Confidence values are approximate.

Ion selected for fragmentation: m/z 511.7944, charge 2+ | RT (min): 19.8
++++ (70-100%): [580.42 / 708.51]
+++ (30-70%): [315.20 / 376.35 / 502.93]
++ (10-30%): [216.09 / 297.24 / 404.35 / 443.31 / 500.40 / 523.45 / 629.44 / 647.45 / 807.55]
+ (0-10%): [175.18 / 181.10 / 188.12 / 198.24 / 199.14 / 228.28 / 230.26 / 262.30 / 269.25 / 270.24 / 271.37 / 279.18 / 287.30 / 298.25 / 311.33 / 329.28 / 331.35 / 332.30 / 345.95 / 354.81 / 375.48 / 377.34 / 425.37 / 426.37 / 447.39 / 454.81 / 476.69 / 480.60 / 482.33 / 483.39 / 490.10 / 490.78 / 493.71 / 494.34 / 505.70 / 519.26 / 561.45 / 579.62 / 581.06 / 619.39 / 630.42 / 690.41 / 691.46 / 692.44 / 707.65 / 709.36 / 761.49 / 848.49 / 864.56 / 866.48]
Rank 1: NTVQGFK[TMT6plex]
Chance of being right: 0.99
Competing matches: n/a
Chemical formula: C43[13C]4H76N11[15N]O13
Error: -1.6 ppm
Intensity explained: 83%
Measured neutral mass: 1021.574 Da
Order not fixed by the main ion series: N1-T2
Annotation: y1 at 376.35 | y2 at 523.45 | y3 at 580.42 | y4 at 708.51 | y4²⁺ at 354.81 | y5 at 807.55 | y5²⁺ at 404.35 | b2 at 216.09 | b3 at 315.20 | b4 at 443.31 | b5 at 500.40 | b6 at 647.45 | y4-NH3 at 691.46 | b2-H2O at 198.24 | b2-NH3 at 199.14 | b3-H2O at 297.24 | b4-H2O at 425.37 | b5-H2O at 482.33 | b5-NH3 at 483.39 | b6-H2O at 629.44 | a2 at 188.12 | a3 at 287.30 | a6 at 619.39 | precursor-H2O²⁺ at 502.93 | y1 13C at 377.34 | y4 13C at 709.36

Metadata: organism=Mus musculus. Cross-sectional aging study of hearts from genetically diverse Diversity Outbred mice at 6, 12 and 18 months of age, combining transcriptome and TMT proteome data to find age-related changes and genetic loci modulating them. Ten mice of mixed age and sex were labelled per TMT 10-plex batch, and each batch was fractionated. Whole hearts lysed in SDS buffer, reduced/alkylated, methanol/chloroform precipitated, Lys-C/trypsin digested, TMT 10-plex labelled, basic reversed-phase fractionated into 24 fractions, LC-MS/MS on Orbitrap Fusion. Peptides were produced with trypsin as the protease. Measured on Orbitrap Fusion (CID). Expect fragment mass errors of up to 0.5 m/z.